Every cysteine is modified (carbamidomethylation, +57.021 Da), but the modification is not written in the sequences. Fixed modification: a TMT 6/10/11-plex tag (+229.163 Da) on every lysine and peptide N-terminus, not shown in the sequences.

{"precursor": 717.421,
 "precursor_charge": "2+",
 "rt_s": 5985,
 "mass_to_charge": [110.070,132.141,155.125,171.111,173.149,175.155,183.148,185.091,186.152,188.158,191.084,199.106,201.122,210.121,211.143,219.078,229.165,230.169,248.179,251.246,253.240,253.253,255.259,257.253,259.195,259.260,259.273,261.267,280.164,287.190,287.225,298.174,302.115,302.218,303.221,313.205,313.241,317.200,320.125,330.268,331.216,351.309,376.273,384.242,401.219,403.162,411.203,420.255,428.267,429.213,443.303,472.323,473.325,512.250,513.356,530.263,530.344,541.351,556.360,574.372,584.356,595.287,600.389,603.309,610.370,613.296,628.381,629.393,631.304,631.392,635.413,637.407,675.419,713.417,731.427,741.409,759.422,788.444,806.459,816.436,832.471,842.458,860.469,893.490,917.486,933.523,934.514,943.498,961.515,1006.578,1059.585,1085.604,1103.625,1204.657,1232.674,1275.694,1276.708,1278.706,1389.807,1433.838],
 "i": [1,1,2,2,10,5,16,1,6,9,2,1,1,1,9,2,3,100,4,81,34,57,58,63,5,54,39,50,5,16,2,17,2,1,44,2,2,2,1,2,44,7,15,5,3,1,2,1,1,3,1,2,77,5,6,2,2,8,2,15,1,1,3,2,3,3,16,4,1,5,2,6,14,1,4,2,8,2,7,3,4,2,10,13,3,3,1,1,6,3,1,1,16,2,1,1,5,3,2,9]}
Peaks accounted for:
| m/z | ion |
|---|---|
| 376.273 | y1+ +K |
| 473.325 | y2+ +P |
| 574.372 | y3+ +T |
| 675.419 | y4+ +T |
| 806.459 | y5+ +M |
| 893.490 | y6+ +S |
| 1006.578 | y7+ +L |
| 1103.625 | y8+ +P |
| 331.216 | b1+ +T |
| 428.267 | b2+ +P |
| 541.351 | b3+ +L |
| 628.381 | b4+ +S |
| 759.422 | b5+ +M |
| 860.469 | b6+ +T |
| 961.515 | b7+ +T |
| 556.360 | y3-H2O+ |
| 788.444 | y5-H2O+ |
| 610.370 | b4-H2O+ |
| 741.409 | b5-H2O+ |
| 842.458 | b6-H2O+ |
| 943.498 | b7-H2O+ |
| 303.221 | a1+ |
| 513.356 | a3+ |
| 600.389 | a4+ |
| 731.427 | a5+ |
| 832.471 | a6+ |
| 933.523 | a7+ |
| 1433.838 | prec+ |
| 280.164 | internal-PLS-H2O |
| 298.174 | internal-PLS |
| 302.115 | internal-SMT-H2O |
| 320.125 | internal-SMT |
| 429.213 | internal-PLSM |
| 530.263 | internal-PLSMT |
| 631.304 | internal-PLSMTT |
| 230.169 | intact tag |
Matches:
1. TPLSMTTPK | high, 99%
PTMs: only the fixed ones
Molecular formula: C58[13C]8H114N12[15N]2O18S
Protein match: Obscurin-RhoGEF (MGAL_10B050380, A0A8B6D3Z8)
Species: Mytilus galloprovincialis

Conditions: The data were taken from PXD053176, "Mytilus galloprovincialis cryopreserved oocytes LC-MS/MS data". Source species: Mytilus galloprovincialis. Conditions of this sample: material: oocytes; multiplexed conditions: seawater control, DMSO 1.5 M, ethylene glycol 1.5 M, each cryoprotectant with flash freezing or monitored slow freezing; fraction: 7. Peptides were generated by digestion with trypsin. Instrument used: LTQ Orbitrap Elite.